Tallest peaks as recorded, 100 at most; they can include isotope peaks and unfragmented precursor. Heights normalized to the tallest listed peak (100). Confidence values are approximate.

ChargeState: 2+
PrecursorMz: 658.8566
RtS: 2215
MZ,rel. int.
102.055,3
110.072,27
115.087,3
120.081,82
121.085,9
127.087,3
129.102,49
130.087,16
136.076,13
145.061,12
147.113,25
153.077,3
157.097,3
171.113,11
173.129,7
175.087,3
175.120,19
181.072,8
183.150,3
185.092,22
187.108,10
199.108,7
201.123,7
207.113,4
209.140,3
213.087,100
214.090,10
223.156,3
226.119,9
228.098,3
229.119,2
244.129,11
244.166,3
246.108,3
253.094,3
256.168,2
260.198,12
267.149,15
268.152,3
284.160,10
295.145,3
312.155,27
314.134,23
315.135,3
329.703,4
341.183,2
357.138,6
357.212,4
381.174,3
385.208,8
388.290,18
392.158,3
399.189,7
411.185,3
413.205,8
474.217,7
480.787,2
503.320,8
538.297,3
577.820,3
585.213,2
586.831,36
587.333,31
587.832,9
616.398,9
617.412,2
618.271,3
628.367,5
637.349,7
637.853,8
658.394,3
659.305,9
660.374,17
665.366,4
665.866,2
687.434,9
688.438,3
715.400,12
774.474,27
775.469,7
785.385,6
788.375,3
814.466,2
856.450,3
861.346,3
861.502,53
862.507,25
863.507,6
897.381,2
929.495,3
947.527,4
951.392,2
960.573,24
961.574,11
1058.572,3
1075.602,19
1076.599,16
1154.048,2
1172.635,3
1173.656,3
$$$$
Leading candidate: (carb)-TPDVSSALDKLK
Confidence: confident, 99%
PTMs: carbamylation on the N-terminus
Molecular formula: C56H97N15O21
Error: +0.2 ppm
Explained intensity: 44%
Protein match: Apolipoprotein C-I (APOC1, P02654)
Protein positions: 27-38
Protein's organism: Homo sapiens
Neutral mass: 1315.699 Da
Interpreted peaks:
147.113,y_1
260.198,y_2
388.290,y_3
503.320,y_4
616.398,y_5
687.434,y_6
774.474,y_7
861.502,y_8
960.573,y_9
480.787,y_9++
1075.602,y_10
538.297,y_10++
1172.635,y_11
586.831,y_11++
145.061,b_1
357.138,b_3
129.102,y_1-H2O
130.087,y_1-NH3
1058.572,y_10-NH3
577.820,y_11-H2O++
228.098,internal SSA-H2O
246.108,internal SSA
312.155,internal PDV
357.212,internal LDK
399.189,internal PDVS
587.333,y_11++ isotope
587.832,y_11++ 2nd isotope
688.438,y_6 isotope
862.507,y_8 isotope
863.507,y_8 2nd isotope
961.574,y_9 isotope
1076.599,y_10 isotope

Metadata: Sample: Homo sapiens. Conditions of this sample: material: lung tissue; clinical group: lung squamous cell carcinoma tumor; method: label-free LC-MS/MS, Q Exactive, basic reversed-phase fractionation; fraction: bRPLC fraction 07. Fragmentation was carried out by HCD.